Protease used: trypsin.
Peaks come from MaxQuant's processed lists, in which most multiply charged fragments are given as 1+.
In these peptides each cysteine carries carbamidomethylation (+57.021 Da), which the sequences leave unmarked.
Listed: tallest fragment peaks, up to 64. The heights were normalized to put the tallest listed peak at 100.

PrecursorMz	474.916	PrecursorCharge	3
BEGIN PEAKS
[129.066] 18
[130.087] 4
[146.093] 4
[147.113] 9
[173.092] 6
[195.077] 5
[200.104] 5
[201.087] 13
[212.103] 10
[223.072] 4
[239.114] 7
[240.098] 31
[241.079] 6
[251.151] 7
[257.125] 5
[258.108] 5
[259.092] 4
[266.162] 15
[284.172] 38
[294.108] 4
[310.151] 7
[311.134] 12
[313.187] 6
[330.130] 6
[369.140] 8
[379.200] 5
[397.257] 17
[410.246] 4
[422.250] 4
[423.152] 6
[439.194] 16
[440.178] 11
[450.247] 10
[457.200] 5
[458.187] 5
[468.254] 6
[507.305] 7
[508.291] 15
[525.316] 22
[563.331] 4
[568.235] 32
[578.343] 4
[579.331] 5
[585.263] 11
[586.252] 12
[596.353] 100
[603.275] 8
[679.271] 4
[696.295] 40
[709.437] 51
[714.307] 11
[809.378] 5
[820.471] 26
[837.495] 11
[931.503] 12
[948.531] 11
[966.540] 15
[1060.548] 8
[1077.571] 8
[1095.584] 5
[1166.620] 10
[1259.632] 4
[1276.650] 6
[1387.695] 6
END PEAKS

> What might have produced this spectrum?
QQAEEQLAQIHK
ID confidence: 0.99
Lower-ranked matches: none in contention

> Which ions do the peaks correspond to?
147.113 is y1, 284.172 is y2, 397.257 is y3, 525.316 is y4, 596.353 is y5, 709.437 is y6, 837.495 is y7, 966.540 is y8, 1095.584 is y9, 1166.620 is y10, 257.125 is b2, 586.252 is b5, 714.307 is b6, 130.087 is y1-NH3, 266.162 is y2-H2O, 507.305 is y4-H2O, 508.291 is y4-NH3, 579.331 is y5-NH3, 820.471 is y7-NH3, 948.531 is y8-H2O, 1077.571 is y9-H2O, 239.114 is b2-H2O, 240.098 is b2-NH3, 310.151 is b3-H2O, 311.134 is b3-NH3, 439.194 is b4-H2O, 440.178 is b4-NH3, 568.235 is b5-H2O, 696.295 is b6-H2O, 809.378 is b7-H2O, 173.092 is AE-CO internal, 200.104 is QA internal, 201.087 is AE internal, 251.151 is IH internal, 258.108 is EQ internal, 259.092 is EE internal, 313.187 is QLA internal, 330.130 is AEE internal, 450.247 is AQIH internal, 458.187 is QAEE internal

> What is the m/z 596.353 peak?
The peak at m/z 596.353 is assigned to y5, which represents the last 5 residues (AQIHK), charge 1+.

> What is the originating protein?
Importin-7 isoform X1 (LOC113508374, A0A7E5X1V3, Trichoplusia ni), residues 20 to 31.

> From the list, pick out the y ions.
y1, y2, y3, y4, y5, y6, y7, y8, y9 and y10.

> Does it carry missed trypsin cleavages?
Missed cleavages: none.